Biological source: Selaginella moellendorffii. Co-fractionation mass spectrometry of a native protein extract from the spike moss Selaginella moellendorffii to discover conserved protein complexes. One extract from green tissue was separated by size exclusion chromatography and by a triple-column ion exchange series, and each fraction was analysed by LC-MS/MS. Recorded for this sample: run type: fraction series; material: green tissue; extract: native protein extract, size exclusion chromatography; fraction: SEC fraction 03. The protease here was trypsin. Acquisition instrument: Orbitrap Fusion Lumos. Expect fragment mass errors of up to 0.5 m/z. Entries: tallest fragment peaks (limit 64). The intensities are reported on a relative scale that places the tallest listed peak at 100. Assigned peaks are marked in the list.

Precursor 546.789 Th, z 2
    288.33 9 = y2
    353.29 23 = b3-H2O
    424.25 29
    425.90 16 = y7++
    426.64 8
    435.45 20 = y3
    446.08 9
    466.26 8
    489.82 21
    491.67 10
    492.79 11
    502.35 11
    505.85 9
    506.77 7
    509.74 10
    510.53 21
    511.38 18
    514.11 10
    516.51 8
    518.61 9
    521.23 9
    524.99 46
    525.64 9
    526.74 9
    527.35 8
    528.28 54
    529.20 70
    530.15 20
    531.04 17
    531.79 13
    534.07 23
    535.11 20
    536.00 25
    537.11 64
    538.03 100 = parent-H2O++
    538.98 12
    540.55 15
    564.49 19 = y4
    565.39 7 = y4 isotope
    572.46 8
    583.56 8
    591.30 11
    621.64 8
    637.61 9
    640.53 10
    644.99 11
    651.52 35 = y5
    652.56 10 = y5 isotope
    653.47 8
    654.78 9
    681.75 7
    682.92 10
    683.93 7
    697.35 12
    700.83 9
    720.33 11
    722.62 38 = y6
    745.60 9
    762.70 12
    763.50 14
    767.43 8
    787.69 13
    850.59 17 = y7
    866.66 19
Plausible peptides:
- ELQASEFIR, 99%
Calculated mass: 1091.5611 Da
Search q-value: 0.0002
Stretches of unproven order: E1-L2, I8-R9